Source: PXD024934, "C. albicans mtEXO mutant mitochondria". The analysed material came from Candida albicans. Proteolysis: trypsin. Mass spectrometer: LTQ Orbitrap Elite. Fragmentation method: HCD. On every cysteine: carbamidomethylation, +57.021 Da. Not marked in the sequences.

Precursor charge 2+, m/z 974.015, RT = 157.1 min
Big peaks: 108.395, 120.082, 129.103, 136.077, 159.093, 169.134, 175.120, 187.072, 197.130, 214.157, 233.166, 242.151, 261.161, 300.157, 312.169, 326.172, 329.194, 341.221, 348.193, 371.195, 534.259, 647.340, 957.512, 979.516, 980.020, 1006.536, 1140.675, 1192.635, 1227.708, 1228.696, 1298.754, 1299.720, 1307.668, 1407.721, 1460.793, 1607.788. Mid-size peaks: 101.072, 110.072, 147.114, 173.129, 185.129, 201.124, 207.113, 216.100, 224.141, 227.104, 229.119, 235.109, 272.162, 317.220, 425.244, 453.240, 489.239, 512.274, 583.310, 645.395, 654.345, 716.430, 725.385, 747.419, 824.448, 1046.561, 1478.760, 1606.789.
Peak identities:
y1+	175.120
y8+	1006.536
y10+	1192.635
y11+	1307.668
b2+	242.151
b3+	341.221
b2-H2O+	224.141
b4-NH3+	453.240
a1+	101.072
a2+	214.157
internal-VEA	300.157
internal-VFT	348.193
Imm-F	120.082
First choice: QLVEAVDSVFTELNLNR
Certainty: 0.90
Runners-up: none close
Molecular formula: C85H139N23O29
Calculated mass: 1946.0109 Da
Cleavages seen: 6 of 16
From protein: 5-aminolevulinate synthase, mitochondrial (HEM1, O94069)
Location: 491-507
Observed mass: 1946.015 Da